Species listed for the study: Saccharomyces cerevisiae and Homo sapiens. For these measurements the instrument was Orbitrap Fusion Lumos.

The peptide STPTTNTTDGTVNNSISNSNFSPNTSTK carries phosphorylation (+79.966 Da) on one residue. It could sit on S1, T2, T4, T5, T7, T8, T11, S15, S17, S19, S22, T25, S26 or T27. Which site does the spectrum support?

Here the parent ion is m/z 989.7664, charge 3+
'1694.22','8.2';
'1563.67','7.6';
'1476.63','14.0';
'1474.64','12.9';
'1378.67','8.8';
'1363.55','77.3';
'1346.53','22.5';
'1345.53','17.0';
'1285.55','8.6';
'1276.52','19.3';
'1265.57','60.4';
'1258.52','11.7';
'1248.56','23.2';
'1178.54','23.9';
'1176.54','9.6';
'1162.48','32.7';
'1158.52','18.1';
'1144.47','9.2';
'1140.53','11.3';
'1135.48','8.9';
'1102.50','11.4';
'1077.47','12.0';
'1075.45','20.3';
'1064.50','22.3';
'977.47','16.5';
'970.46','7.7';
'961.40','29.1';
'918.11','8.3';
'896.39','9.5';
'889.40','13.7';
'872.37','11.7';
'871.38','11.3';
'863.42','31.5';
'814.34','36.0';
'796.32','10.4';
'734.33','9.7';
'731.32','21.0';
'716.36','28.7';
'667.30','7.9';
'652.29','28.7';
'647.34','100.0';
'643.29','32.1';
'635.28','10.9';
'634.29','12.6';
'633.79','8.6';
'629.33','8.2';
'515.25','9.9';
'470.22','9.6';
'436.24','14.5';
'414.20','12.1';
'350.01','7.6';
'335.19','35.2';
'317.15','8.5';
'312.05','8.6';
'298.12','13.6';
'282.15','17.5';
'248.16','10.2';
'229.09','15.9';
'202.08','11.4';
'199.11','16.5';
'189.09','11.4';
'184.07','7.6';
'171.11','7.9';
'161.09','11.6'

STPTTNTTDGTVNNSISNSNFS(+79.97)PNTSTK, with S22 as the site. ion(s): y7 at 814.34, y8 at 961.40 and y9 at 1075.45 | fits: S22 | does not fit: S19. Placement on S22 fits y4 at 436.24 and y6 at 647.34; placement on T25 does not. y3 at 335.19, y4 at 436.24 and y6 at 647.34: consistent with S22, not with S26.

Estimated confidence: 0.99
Peak assignments: y2 248.16, y3 335.19, y4 436.24, y6 647.34, y7 814.34, y8 961.40, y9 1075.45, y10 1162.48, y11 1276.52, y12 1363.55, y13 1476.63, y14 1563.67, y16++ 896.39, b2 189.09, b11 1077.47, b12 1176.54, y6-H2O 629.33, y7-H3PO4 716.36, y7-H2O 796.32, y8-H3PO4 863.42, y9-H3PO4 977.47, y10-H3PO4 1064.50, y10-H2O 1144.47, y11-H3PO4 1178.54, y11-H2O 1258.52, y12-H3PO4 1265.57, y12-H2O 1345.53, y12-NH3 1346.53, y13-H3PO4 1378.67, b5-H2O 470.22, b12-H2O 1158.52, b15-NH3 1474.64, a2 161.09, internal TP-CO 171.11, internal NS-H2O 184.07, internal TP 199.11, internal NS 202.08, internal NN 229.09, internal TTN 317.15, internal PTTN 414.20, internal PTTNT 515.25